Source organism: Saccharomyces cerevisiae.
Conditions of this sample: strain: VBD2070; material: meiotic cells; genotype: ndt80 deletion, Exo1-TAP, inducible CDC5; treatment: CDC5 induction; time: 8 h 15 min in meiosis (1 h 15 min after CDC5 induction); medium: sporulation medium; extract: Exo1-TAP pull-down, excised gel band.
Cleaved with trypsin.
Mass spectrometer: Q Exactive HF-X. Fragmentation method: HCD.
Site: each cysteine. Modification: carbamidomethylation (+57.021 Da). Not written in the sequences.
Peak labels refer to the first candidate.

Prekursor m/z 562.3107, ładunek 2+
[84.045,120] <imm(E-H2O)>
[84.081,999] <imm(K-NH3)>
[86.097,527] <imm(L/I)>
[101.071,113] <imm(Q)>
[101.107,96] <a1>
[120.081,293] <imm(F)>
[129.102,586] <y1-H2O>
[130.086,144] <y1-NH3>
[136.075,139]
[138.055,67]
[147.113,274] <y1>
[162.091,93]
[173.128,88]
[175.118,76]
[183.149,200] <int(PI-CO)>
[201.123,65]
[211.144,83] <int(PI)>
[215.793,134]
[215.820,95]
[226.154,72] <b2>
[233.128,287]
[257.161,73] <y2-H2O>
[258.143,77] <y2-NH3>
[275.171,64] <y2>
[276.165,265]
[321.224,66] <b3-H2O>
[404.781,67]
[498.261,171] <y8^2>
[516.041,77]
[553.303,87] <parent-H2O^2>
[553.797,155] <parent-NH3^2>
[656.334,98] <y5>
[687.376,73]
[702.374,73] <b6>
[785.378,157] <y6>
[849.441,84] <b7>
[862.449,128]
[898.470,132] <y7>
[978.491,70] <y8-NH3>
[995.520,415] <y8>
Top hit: KPIESFFQK
Probability correct: 99%
Modifications: none
Molecular formula: C54H82N12O14
Calculated monoisotopic mass: 1122.6073 Da
Error: -0.4 ppm
Observed mass: 1122.607 Da
Cleavage: one end was not made by the enzyme